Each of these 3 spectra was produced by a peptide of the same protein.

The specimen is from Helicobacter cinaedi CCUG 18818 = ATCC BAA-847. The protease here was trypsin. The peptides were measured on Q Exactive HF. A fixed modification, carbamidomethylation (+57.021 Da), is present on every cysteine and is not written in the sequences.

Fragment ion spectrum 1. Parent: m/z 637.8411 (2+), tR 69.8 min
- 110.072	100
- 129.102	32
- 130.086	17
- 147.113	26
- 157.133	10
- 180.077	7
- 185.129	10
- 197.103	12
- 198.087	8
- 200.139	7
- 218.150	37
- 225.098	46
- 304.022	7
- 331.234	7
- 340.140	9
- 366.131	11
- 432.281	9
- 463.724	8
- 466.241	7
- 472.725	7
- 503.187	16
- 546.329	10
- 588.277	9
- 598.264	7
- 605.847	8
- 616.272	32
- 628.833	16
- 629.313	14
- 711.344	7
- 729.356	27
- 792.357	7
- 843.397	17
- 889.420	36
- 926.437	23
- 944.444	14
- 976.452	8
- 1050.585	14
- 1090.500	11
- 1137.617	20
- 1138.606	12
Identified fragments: 147.113 = y_1, 218.150 = y_2, 331.234 = y_3, 432.281 = y_4, 546.329 = y_5, 1050.585 = y_9, 1137.617 = y_10, 225.098 = b_2, 503.187 = b_4, 616.272 = b_5, 729.356 = b_6, 843.397 = b_7, 944.444 = b_8, 472.725 = b_8^2, 129.102 = y_1-H2O, 130.086 = y_1-NH3, 200.139 = y_2-H2O, 598.264 = b_5-H2O, 711.344 = b_6-H2O, 926.437 = b_8-H2O, 463.724 = b_8-H2O^2, 197.103 = a_2, 588.277 = a_5, 628.833 = p-H2O^2, 366.131 = int(SYD), 110.072 = imm H
Possible identities:
* HSYDIINTIAK (0.99)
Apparently also in the isolation window: LANSPYYGFSR, charge 2, m/z 637.81; its peaks: 185.129 = b_2, 466.241 = y_4, 889.420 = y_7, 976.452 = y_8, 1090.500 = y_9

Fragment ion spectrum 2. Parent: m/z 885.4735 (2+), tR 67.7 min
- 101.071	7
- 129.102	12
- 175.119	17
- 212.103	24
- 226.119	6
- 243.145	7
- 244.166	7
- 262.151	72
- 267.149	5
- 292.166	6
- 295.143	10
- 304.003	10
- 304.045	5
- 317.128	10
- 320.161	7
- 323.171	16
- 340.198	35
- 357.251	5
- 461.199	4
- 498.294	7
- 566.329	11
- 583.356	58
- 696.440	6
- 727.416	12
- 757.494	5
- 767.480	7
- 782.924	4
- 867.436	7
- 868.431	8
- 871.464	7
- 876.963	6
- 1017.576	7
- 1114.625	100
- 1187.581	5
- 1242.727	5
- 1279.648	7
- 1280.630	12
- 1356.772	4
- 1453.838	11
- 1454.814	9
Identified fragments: 175.119 = y_1, 583.356 = y_5, 696.440 = y_6, 767.480 = y_7, 1017.576 = y_9, 1114.625 = y_10, 1242.727 = y_11, 1356.772 = y_12, 727.416 = y_13^2, 317.128 = b_3, 1187.581 = b_11, 566.329 = y_5-NH3, 782.924 = y_14-NH3^2, 876.963 = p-NH3^2, 212.103 = int(PN), 226.119 = int(QP), 243.145 = int(NK), 340.198 = int(PNK), 101.071 = imm Q
Possible identities:
* MGQPNKPSYAIPPTIR (0.99)

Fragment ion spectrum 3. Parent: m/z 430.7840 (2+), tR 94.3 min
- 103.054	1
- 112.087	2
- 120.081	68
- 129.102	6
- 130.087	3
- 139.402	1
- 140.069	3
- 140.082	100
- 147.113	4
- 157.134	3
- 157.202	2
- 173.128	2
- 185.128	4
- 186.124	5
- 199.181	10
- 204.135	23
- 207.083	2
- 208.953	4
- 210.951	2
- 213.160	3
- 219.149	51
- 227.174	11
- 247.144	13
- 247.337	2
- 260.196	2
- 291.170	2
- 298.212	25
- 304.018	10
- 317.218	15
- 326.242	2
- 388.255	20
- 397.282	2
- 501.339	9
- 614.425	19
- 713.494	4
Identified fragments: 147.113 = y_1, 204.135 = y_2, 317.218 = y_3, 388.255 = y_4, 501.339 = y_5, 614.425 = y_6, 713.494 = y_7, 247.144 = b_2, 129.102 = y_1-H2O, 130.087 = y_1-NH3, 186.124 = y_2-H2O, 219.149 = a_2, 157.134 = int(IA-CO), 185.128 = int(IA), 199.181 = int(II-CO), 213.160 = int(VI), 227.174 = int(II), 298.212 = int(IIA), 326.242 = int(VII), 397.282 = int(VIIA), 120.081 = imm F
Possible identities:
* FVIIAIGK (0.99)

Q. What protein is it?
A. Pyridine nucleotide-disulfide oxidoreductase (trxB_2, A0AAI8ML46).

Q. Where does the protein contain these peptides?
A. FVIIAIGK (121-128), MGQPNKPSYAIPPTIR (129-144), HSYDIINTIAK (309-319).

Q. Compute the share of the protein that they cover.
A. 35 of 325 residues covered (11%).